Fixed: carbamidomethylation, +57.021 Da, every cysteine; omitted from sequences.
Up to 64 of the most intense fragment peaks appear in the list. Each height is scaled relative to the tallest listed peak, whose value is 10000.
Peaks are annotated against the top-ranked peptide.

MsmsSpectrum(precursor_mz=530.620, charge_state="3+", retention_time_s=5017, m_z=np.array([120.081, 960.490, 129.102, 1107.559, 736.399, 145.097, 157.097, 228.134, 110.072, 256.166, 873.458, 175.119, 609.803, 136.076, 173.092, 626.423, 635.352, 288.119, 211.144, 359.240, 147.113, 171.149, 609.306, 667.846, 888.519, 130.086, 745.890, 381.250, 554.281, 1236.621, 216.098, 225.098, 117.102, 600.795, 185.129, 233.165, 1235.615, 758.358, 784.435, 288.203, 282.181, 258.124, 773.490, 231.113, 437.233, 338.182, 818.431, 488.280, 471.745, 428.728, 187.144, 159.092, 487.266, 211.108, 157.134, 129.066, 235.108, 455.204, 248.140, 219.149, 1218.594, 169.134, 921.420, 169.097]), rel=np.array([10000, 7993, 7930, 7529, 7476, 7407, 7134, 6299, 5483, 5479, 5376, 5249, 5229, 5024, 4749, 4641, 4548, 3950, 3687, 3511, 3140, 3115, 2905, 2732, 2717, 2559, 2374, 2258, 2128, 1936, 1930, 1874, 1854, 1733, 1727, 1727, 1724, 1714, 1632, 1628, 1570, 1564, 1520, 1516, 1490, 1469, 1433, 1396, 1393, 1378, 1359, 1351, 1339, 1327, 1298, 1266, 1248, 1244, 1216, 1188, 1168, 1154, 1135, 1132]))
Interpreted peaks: 175.119 [y1 +R]; 288.203 [y2 +I]; 359.240 [y3 +A]; 488.280 [y4 +E]; 635.352 [y5 +F]; 736.399 [y6 +T]; 873.458 [y7 +H]; 437.233 [y7^2]; 960.490 [y8 +S]; 1107.559 [y9 +F]; 554.281 [y9^2]; 1235.615 [y10 +Q]; 667.846 [y11^2 +V]; 745.890 [y13^2 +GV]; 157.097 [b2 +VG]; 256.166 [b3 +V]; 471.745 [y8-H2O^2]; 1218.594 [y10-NH3]; 609.306 [y10-H2O^2]; 609.803 [y10-NH3^2]; 129.102 [a2]; 157.134 [internal AI-CO]; 185.129 [internal AI]; 225.098 [internal SH]; 228.134 [internal VQ]; 235.108 [internal FS]; 110.072 [H immonium]; 120.081 [F immonium]; 1236.621 [y10 isotope]
Top hit: VGVVQFSHTFEAIR
Confidence: 0.99
Lower-ranked matches: nothing close
Formula: C73H112N20O20 | Theoretical neutral mass: 1588.8362 Da | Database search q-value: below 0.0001 | Protein match: Collagen alpha-2(VI) chain (LOC127365708, A0A8C4HKA0) | Protein positions: 675-688 | Species: Dicentrarchus labrax | Residues the ladder does not order: none

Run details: Sample species: Dicentrarchus labrax. Experimental condition: material: liver; time: 85 days of feeding. The digestion used trypsin. Acquired on Q Exactive.